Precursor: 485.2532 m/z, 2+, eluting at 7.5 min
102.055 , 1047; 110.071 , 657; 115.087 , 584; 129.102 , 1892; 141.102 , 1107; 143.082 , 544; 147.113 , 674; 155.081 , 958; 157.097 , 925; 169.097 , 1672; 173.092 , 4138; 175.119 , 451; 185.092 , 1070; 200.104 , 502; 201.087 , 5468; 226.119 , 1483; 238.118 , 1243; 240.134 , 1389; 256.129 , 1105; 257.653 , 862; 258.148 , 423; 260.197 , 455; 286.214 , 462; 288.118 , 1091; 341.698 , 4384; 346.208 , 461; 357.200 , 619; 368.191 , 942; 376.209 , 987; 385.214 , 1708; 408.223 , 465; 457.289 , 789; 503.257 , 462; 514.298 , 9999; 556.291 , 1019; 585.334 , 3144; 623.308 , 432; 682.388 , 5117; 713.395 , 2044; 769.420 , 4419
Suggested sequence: AESPAPAAQK, confident, 99%
Modifications: none
Molecular formula: C41H68N12O15
Matched intensity: 85%
Cleavages seen: 6 of 9
Protein's organism: Akkermansia muciniphila
Measured neutral mass: 968.492 Da
Termini: one end was not made by the enzyme
Order not shown by the fragments: A1-E2, P6-A7, A8-Q9
Assigned peaks:
102.055  immonium E
115.087  int. AA-CO
129.102  y1-H2O
141.102  int. PA-CO
143.082  int. AA
147.113  y1
157.097  int. SP-CO
169.097  int. PA
173.092  a2
185.092  int. SP
200.104  int. AQ
201.087  b2
238.118  int. SPA-H2O
240.134  int. APA
256.129  int. SPA
257.653  y5^2
258.148  y2-NH3
288.118  b3
341.698  y7^2
346.208  y3
368.191  int. PAAQ
376.209  y8-H2O^2
385.214  y8^2
408.223  int. PAPAA
514.298  y5
585.334  y6
682.388  y7
769.420  y8

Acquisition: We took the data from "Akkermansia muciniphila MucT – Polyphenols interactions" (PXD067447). Derived from Akkermansia muciniphila ATCC BAA-835. Experimental condition: strain: MucT (ATCC BAA-835); material: cells; medium: basal medium; treatment: vehicle control; time: 21 h. Cleaved with trypsin. The fragmentation method was HCD, and the measurements were made on Orbitrap Exploris 480.